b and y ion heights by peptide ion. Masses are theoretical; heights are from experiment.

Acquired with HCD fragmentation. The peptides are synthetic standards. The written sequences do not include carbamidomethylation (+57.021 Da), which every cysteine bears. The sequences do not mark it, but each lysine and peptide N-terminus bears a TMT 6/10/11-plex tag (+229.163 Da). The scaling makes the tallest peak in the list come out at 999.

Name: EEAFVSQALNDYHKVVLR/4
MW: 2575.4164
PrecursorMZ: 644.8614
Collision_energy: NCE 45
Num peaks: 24
175.119 240 y1
288.203 50 y2
359.213 150 b1
387.271 50 y3
422.303 40 y5++
486.340 60 y4
488.255 559 b2
490.832 70 y6++
559.292 999 b3
572.364 200 y7++
629.877 40 y8++
686.899 90 y9++
706.361 829 b4
743.441 80 y10++
778.959 70 y11++
805.429 160 b5
843.598 30 y5
886.504 20 y13++
892.461 40 b6
980.657 30 y6
1020.520 30 b7
1143.720 30 y7
1258.747 20 y8
1372.790 30 y9

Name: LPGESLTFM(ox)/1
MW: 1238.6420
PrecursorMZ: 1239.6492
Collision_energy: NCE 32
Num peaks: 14
166.053 40 y1
313.122 60 y2
343.254 999 b1
414.169 40 y3
440.307 50 b2
497.328 80 b3
527.253 10 y4
614.285 10 y5
626.371 380 b4
713.403 440 b5
826.487 430 b6
897.402 380 y8
927.535 490 b7
1074.603 220 b8

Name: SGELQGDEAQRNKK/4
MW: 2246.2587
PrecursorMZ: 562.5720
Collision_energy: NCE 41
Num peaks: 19
317.202 110 b1
367.270 120 y2++
374.224 170 b2
376.276 320 y1
401.596 300 y6+++
424.292 140 y3++
444.610 799 y7+++
501.960 90 y9+++
503.266 999 b3
601.890 120 y6++
616.350 440 b4
666.412 250 y7++
744.409 230 b5
752.436 430 y9++
816.465 180 y10++
873.007 150 y11++
916.457 420 b7
966.039 80 y13++
1045.500 100 b8

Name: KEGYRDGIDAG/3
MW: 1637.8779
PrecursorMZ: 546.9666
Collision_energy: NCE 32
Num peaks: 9
147.076 666 y2
294.218 333 b1++
358.739 999 b2++
387.250 167 b3++
468.781 167 b4++
632.856 167 b7++
689.398 167 b8++
746.912 500 b9++
923.422 167 y9

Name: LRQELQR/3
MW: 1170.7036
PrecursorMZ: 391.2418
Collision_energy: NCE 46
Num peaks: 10
175.119 999 y1
250.181 300 b2++
303.178 260 y2
314.211 120 b3++
343.254 300 b1
378.732 110 b4++
416.262 240 y3
499.355 180 b2
545.304 100 y4
673.363 120 y5

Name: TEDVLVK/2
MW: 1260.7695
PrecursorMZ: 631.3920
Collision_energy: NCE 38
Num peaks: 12
331.218 220 b1
376.276 999 y1
460.260 160 b2
475.344 410 y2
575.287 909 b3
588.428 260 y3
674.356 350 b4
687.497 420 y4
787.440 410 b5
802.524 140 y5
886.508 310 b6
931.566 120 y6

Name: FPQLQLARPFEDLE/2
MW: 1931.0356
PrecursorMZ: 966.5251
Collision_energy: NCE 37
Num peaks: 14
377.239 999 b1
474.291 40 b2
602.350 150 b3
715.434 90 b4
778.409 10 y13++
843.493 150 b5
905.436 180 y7
956.577 100 b6
976.473 120 y8
1027.614 110 b7
1089.557 80 y9
1217.616 50 y10
1330.700 40 y11
1555.812 70 y13